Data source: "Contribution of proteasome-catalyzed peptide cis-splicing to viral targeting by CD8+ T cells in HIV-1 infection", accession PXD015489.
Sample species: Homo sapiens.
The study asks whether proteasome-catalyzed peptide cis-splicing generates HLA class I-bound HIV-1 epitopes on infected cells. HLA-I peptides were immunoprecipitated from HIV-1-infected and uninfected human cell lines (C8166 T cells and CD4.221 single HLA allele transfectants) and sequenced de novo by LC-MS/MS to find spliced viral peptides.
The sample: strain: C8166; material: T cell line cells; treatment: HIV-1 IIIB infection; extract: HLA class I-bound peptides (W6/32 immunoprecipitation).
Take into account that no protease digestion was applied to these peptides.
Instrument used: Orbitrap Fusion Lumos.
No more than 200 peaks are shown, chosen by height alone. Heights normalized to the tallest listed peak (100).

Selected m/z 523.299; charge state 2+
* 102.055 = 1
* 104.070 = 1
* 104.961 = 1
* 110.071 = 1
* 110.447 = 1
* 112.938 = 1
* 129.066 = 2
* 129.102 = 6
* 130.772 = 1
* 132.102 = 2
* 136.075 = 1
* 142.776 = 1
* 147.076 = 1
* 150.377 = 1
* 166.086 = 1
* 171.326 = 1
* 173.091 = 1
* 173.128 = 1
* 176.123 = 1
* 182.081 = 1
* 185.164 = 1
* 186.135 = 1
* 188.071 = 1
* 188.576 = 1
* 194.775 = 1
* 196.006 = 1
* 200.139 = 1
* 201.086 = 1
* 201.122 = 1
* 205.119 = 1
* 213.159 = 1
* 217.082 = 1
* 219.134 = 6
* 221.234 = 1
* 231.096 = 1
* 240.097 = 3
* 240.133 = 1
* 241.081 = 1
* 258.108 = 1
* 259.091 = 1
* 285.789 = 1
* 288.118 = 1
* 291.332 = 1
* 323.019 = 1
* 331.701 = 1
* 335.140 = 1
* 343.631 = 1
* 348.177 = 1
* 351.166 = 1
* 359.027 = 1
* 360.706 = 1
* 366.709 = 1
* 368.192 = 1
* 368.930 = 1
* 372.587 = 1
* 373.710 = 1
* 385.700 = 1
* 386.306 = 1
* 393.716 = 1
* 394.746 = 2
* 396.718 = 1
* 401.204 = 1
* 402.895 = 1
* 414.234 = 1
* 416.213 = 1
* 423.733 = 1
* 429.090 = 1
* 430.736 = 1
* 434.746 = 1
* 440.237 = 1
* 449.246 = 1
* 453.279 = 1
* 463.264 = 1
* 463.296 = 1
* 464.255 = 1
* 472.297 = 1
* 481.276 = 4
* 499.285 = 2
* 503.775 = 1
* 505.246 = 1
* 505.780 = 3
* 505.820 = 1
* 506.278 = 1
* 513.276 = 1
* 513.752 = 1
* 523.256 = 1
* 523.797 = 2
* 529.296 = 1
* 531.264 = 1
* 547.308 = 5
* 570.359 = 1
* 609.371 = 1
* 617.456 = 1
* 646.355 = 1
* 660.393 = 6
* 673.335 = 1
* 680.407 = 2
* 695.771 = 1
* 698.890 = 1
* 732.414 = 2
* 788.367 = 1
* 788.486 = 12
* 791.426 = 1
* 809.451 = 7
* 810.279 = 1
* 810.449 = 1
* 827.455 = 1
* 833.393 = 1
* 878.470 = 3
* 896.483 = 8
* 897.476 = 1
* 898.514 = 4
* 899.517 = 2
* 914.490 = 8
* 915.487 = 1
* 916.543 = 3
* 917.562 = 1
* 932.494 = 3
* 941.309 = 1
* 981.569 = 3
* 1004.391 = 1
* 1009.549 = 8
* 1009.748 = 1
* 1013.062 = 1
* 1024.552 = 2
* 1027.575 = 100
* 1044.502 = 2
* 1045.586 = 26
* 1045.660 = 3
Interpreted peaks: precursor = 1045.59 | y7 = 788.49 | b8-H2O = 896.48 | b8 = 914.49 | b7-H2O = 809.45 | y6 = 660.39 | y2 = 219.13 | y5 = 547.31 | b4-H2O = 481.28 | b2-H2O = 240.10 | y8 = 916.54 | y1 = 132.10 | b4 = 499.29 | b6-H2O = 680.41 | y7 2+ = 394.75 | b2 = 258.11 | b2-NH3 = 241.08 | b5-H2O = 609.37 | y2-H2O = 201.12 | y5-H2O = 529.30 | int AES = 288.12 | b3-H2O = 368.19 | b7 = 827.46 | b7 2+ = 414.23 | int KAES = 416.21 | a1 = 102.06 | y4-H2O = 401.20 | y3 = 348.18 | b7-H2O isotope = 810.45 | b8 isotope = 915.49
Proposed peptide: EQKLKAESL
Probability correct: 0.99
PTMs: none; Calculated monoisotopic mass: 1044.5815 Da; Bond coverage: 7 of 8; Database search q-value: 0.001; Source protein: Citron Rho-interacting kinase (CIT, O14578); Taxon: Homo sapiens; Order not shown by the fragments: K5-A6